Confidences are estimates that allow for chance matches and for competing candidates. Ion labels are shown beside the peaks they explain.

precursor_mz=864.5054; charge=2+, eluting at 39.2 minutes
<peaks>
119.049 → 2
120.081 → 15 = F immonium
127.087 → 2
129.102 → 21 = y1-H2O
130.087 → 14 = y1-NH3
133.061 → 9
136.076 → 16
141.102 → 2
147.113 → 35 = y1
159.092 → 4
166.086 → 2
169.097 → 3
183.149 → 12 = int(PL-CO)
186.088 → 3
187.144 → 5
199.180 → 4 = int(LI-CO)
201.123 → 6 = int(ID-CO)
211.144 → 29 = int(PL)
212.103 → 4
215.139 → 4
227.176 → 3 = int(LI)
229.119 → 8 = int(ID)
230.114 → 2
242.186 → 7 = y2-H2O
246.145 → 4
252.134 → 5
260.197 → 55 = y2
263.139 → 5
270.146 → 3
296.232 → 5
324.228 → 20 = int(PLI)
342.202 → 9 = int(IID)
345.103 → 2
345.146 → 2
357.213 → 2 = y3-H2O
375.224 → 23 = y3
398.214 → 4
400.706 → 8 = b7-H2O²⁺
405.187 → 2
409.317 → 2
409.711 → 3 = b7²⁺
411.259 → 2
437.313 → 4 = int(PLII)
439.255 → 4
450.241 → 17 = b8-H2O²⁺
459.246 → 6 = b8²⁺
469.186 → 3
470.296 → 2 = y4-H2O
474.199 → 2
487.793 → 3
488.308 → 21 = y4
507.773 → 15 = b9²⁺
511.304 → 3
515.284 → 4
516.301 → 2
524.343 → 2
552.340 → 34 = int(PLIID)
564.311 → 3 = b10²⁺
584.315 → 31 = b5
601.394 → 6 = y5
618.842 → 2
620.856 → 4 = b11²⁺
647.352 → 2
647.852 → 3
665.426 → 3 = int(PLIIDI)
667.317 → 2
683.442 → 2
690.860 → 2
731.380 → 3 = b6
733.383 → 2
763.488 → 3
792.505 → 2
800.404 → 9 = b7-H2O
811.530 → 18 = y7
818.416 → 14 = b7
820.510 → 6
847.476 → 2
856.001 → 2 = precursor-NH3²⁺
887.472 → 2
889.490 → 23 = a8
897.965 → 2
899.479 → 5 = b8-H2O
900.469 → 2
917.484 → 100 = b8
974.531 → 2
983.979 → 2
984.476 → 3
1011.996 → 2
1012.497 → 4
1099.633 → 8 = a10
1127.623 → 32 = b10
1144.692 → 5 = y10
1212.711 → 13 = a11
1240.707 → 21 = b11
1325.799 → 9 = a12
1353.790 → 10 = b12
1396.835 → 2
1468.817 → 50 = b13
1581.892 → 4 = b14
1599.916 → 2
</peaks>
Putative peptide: RLAAD[+57.0215]FSVPLIIDIK
Posterior probability: 0.40
Other possibilities: [+57.0215]-RLAADFSVPLIIDIK, probability 0.10
The peaks do not settle the modification site.

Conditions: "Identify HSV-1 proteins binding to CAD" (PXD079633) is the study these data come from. organism=Homo sapiens. The study asks which herpes simplex virus 1 proteins bind the host enzyme CAD, which HSV-1 activates to drive pyrimidine synthesis and RelA deamidation. HEK293T cells expressing Flag-tagged CAD were infected with HSV-1, and CAD complexes were pulled down with anti-Flag beads (IgG beads as control) for LC-MS/MS identification of interacting proteins. Anti-Flag or IgG agarose pull-down from HSV-1-infected HEK293T expressing Flag-CAD; on-bead DTT/IAA reduction-alkylation, trypsin digestion, C18 desalting; C18 PepMap nanoLC, Q Exactive positive mode, top-14 DDA; Proteome Discoverer SEQUEST with Minora label-free quantification. Sample details: strain: HEK293T; material: cell lysate; genotype: overexpression of Flag-tagged CAD; treatment: HSV-1 infection. Digestion was done with trypsin. Acquisition: HCD on Q Exactive.